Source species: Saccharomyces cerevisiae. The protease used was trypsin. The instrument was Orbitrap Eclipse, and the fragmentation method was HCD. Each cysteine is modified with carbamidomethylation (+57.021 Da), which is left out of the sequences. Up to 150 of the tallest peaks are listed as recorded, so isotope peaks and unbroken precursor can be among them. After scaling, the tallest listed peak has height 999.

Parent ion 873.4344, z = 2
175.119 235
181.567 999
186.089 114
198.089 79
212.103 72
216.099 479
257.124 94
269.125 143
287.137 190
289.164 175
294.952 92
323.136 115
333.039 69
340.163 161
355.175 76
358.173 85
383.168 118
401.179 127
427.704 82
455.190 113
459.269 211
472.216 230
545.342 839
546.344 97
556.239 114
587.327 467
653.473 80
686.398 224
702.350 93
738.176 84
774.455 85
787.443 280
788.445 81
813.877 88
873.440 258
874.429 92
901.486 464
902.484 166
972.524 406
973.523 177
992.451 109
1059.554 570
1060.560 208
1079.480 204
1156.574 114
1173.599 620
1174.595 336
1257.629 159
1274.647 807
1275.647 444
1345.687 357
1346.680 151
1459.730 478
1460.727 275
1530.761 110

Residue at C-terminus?
Arginine (R)

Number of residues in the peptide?
16 residues long.

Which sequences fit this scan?
- NTANATNSANTVQK[Acetyl]NR 99%

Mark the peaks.
y1 +R 175.119, y2 +N 289.164, y3 +K[Acetyl] 459.269, y4 +Q 587.327, y5 +V 686.398, y6 +T 787.443, y7 +N 901.486, y8 +A 972.524, y9 +S 1059.554, y10 +N 1173.599, y11 +T 1274.647, y12 +A 1345.687, y13 +N 1459.730, y14 +A 1530.761, b2 +NT 216.099, b3 +A 287.137, b4 +N 401.179, b5 +A 472.216, y10-NH3 1156.574, y11-NH3 1257.629, b2-H2O 198.089, b3-H2O 269.125, b4-H2O 383.168, b5-NH3 455.190, b6-NH3 556.239, int. AN 186.089, int. ANA 257.124, int. TANA 358.173, y6 isotope 788.445, y7 isotope 902.484, y8 isotope 973.523, y9 isotope 1060.560, y10 isotope 1174.595, y11 isotope 1275.647, y12 isotope 1346.680, y13 isotope 1460.727

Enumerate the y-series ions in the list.
y1, y2, y3, y4, y5, y6, y7, y8, y9, y10, y11, y12, y13 and y14.

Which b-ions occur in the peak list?
b2, b3, b4 and b5.